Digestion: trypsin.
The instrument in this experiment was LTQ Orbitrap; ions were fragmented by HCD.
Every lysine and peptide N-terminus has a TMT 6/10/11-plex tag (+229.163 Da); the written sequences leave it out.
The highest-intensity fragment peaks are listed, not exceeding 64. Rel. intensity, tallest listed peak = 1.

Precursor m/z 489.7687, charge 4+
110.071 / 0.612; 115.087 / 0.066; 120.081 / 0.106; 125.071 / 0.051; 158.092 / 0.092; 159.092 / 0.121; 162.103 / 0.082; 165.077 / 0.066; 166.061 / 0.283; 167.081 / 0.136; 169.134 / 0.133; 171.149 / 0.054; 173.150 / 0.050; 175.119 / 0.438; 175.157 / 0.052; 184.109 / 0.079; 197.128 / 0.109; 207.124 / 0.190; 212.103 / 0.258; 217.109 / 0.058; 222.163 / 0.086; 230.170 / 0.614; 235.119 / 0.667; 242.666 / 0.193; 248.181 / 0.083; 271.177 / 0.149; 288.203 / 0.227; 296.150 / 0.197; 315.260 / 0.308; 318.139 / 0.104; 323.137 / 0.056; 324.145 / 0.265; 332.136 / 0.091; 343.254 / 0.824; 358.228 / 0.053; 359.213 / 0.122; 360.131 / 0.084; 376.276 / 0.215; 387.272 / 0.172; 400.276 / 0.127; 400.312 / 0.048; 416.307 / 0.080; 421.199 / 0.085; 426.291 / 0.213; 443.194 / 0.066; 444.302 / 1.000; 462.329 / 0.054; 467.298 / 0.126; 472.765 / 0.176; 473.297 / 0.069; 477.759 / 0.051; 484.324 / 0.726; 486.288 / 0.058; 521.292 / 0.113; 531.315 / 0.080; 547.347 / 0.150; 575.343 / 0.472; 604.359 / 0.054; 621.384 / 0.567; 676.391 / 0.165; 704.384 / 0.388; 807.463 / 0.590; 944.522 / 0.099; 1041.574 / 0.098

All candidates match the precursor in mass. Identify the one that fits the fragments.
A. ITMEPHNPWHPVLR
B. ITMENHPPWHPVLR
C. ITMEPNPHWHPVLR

ITMEPNPHWHPVLR, choice C. A count of matched b and y ions gives 11 for A, 11 for B and 15 for C.

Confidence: confident
Assignments: 175.119 y1+, 288.203 y2+, 387.272 y3+, 484.324 y4+, 242.666 y4++, 621.384 y5+, 807.463 y6+, 944.522 y7+, 472.765 y7++, 1041.574 y8+, 521.292 y8++, 343.254 b1+, 444.302 b2+, 575.343 b3+, 704.384 b4+, 158.092 y1-NH3+, 271.177 y2-NH3+, 467.298 y4-NH3+, 604.359 y5-NH3+, 426.291 b2-H2O+, 315.260 a1+, 416.307 a2+, 547.347 a3+, 676.391 a4+, 169.134 internal PV-CO, 184.109 internal PN-CO, 197.128 internal PV, 207.124 internal PH-CO, 212.103 internal PN, 235.119 internal PH, 296.150 internal HW-CO, 324.145 internal HW, 421.199 internal PHW, 110.071 H immonium, 159.092 W immonium, 230.170 intact tag